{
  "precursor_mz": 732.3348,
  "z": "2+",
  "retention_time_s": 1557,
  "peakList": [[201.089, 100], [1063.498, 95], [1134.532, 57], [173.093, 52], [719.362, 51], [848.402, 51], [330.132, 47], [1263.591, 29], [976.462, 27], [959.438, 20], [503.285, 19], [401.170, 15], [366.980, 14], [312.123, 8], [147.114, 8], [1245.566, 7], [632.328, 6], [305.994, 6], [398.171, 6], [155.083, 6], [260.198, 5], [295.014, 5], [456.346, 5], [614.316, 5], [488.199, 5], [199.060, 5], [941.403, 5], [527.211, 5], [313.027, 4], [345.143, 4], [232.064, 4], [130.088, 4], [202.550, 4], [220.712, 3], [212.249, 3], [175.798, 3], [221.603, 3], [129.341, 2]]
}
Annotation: y1 = 147.114 | y2 = 260.198 | y4 = 503.285 | y5 = 632.328 | y6 = 719.362 | y7 = 848.402 | y8 = 976.462 | y9 = 1063.498 | y10 = 1134.532 | y11 = 1263.591 | b2 = 201.089 | b3 = 330.132 | b4 = 401.170 | b5 = 488.199 | y1-NH3 = 130.088 | y5-H2O = 614.316 | y8-NH3 = 959.438 | y11-H2O = 1245.566 | b3-H2O = 312.123 | a2 = 173.093 | internal SQE = 345.143
Ranking:
* AEEASQESENELK, probability 99%
PTMs: none
Elemental formula: C58H94N16O28
Theoretical neutral mass: 1462.6423 Da
Error: +8.7 ppm
Intensity explained: 88%
Cleavages seen: 10 of 12
Neutral mass: 1462.655 Da

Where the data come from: Sample: Homo sapiens. How were the ions fragmented? By HCD.